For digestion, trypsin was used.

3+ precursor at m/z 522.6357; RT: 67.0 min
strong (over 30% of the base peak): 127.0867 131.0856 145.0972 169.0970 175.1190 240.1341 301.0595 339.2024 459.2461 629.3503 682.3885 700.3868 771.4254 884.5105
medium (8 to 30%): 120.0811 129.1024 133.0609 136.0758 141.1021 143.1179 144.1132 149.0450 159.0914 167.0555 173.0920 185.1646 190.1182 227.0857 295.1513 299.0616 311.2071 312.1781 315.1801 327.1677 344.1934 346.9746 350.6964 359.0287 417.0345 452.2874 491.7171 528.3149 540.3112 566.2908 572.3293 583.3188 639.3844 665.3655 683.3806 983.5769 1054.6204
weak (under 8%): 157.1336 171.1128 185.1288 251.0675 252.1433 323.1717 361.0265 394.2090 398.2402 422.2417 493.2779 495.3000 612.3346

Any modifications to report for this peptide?
Yes. To report: carbamylation on K3.

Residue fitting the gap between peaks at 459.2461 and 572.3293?
Measured gap 113.0832 versus residue mass 113.0841: a match to leucine or isoleucine (L/I).

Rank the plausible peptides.
TAK(+43.01)PAAVLAAGIFHR [very likely]

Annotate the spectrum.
[(175.1190, "y1 +R"), (312.1781, "y2 +H"), (459.2461, "y3 +F"), (572.3293, "y4 +I"), (629.3503, "y5 +G"), (315.1801, "y5++"), (700.3868, "y6 +A"), (350.6964, "y6++"), (771.4254, "y7 +A"), (884.5105, "y8 +L"), (983.5769, "y9 +V"), (1054.6204, "y10 +A"), (173.0920, "b2 +TA"), (344.1934, "b3 +K(+43.01)"), (583.3188, "b6 +PAA"), (682.3885, "b7 +V"), (398.2402, "b8++ +L"), (295.1513, "y2-NH3"), (327.1677, "b3-NH3"), (566.2908, "b6-NH3"), (665.3655, "b7-NH3"), (145.0972, "a2"), (141.1021, "internal PA-CO"), (143.1179, "internal AV-CO"), (157.1336, "internal LA-CO"), (169.0970, "internal PA"), (171.1128, "internal AV"), (185.1288, "internal LA"), (240.1341, "internal PAA"), (339.2024, "internal PAAV"), (452.2874, "internal PAAVL"), (120.0811, "imm F")]

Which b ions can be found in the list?
b2, b3, b6, b7 and b8.

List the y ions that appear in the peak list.
y1, y2, y3, y4, y5, y6, y7, y8, y9 and y10.

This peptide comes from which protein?
Imidazole glycerol phosphate synthase hisHF (PTSG_04501, F2U8R3, Salpingoeca rosetta), residues 512 to 526.